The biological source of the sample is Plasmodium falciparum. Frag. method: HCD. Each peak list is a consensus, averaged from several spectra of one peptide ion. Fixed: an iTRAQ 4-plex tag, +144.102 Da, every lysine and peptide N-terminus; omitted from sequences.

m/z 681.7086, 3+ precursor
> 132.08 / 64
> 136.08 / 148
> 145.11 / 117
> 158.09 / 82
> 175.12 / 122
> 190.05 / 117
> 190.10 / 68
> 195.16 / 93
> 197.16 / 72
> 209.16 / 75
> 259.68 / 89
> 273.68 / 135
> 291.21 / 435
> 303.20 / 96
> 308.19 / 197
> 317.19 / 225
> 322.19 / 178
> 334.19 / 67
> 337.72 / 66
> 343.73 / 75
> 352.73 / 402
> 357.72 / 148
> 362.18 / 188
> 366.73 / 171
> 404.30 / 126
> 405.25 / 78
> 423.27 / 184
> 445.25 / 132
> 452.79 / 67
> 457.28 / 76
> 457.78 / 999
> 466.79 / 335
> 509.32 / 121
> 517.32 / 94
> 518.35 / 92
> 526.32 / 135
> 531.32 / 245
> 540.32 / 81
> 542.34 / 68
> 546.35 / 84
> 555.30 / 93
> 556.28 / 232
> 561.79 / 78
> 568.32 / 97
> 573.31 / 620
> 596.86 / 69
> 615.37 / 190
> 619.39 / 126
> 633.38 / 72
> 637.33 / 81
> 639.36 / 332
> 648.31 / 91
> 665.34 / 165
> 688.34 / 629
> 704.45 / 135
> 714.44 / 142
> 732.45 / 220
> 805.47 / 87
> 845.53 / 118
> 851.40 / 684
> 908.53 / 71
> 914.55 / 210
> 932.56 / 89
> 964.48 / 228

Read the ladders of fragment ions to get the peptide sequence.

For the precursor at m/z 681.7086 in charge state 3+, the neutral mass is 2042.104 Da.

y ions read from the C-terminal end; the starting point is water plus a proton (19.018):
y1 175.12: +156.10 = R
y(n) 445.25: +270.13 = tentatively N + R, order unknown
y(n) 573.31: +128.06 = Q
y(n) 688.34: +115.03 = D
y(n) 851.40: +163.06 = Y
y(n) 964.48: +113.08 = L/I
Gap between the last y ion and the whole peptide (MH+): 1078.63 = a stretch of undetermined residues

The b series goes from the N-terminus, and its starting value is a proton (1.007):
b2 546.35: +545.34 = tentatively E + K(+144.10), after taking off the terminal +144.10, order unknown
b3 633.38: +87.03 = S
b4 732.45: +99.07 = V
b5 845.53: +113.08 = L/I
b6 932.56: +87.03 = S

The complement of y 964.48 lies 147.08 from b 932.56: F

What the steps support is <545.34>SVLSFLYDQ<270.13>R; they leave the rest open. Read L as L or I.

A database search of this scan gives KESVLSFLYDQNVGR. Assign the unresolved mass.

[iTRAQ4plex]-K[iTRAQ4plex]E accounts for the 545.34 gap (calc. 545.342).
NVG accounts for the 270.13 gap (calc. 270.133).
Total: 2042.104 Da calculated, 2042.104 Da from the precursor.

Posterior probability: 99%
Ions assigned: Imm-Y 136.08; whole tag 145.11; y1-NH3 158.09; y1 175.12; b1++ 209.16; b2++ 273.68; b3-H2O++ 308.19; b3++ 317.19; b4-H2O++ 357.72; b4++ 366.73; b5++ 423.27; y4 445.25; b6-H2O++ 457.78; b6++ 466.79; a2 518.35; b7-H2O++ 531.32; b7++ 540.32; b2 546.35; y9++ 556.28; y5 573.31; b8++ 596.86; b3-H2O 615.37; b3 633.38; y6 688.34; a4 704.45; b4-H2O 714.44; b4 732.45; b5 845.53; y7 851.40; b6-H2O 914.55; b6 932.56; y8 964.48